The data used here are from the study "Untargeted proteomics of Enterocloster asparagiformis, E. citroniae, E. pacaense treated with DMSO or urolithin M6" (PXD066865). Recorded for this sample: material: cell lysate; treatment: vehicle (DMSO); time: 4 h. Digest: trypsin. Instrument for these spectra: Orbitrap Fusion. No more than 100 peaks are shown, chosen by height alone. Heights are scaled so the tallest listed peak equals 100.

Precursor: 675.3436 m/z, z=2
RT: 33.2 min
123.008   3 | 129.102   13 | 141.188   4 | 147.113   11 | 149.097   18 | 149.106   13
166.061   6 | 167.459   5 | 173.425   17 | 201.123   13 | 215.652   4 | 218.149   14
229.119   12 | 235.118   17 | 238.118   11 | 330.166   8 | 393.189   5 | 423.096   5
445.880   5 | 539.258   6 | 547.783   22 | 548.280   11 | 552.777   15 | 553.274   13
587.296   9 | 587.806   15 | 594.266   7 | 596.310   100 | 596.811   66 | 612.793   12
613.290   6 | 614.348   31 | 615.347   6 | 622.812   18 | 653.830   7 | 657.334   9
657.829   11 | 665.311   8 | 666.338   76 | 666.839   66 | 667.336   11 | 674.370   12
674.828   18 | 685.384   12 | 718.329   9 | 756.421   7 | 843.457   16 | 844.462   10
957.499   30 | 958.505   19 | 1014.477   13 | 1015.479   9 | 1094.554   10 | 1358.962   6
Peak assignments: 129.102 y1-H2O, 147.113 y1, 201.123 y2-NH3, 218.149 y2, 235.118 internal PH, 238.118 b3-H2O, 393.189 b4, 547.783 y11^2, 548.280 y11^2 isotope, 587.296 y12-H2O^2, 587.806 y12-NH3^2, 594.266 b6, 596.310 y12^2, 596.811 y12^2 isotope, 614.348 y6, 615.347 y6 isotope, 665.311 b7, 666.338 prec-H2O^2, 666.839 prec-H2O^2 isotope, 667.336 prec-H2O^2 2nd isotope, 685.384 y7, 718.329 b8-H2O, 756.421 y8, 843.457 y9, 844.462 y9 isotope, 957.499 y10, 958.505 y10 isotope, 1094.554 y11
Proposed sequence: GTPHNSAAPGEIAK (confidence 99%)
Monoisotopic mass: 1348.6735 Da
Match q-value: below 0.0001
From protein: Uridine phosphorylase (deoD, A0ABV1DC16)
Species: Enterocloster hominis
Residues the ladder does not order: G1-T2, P9-I12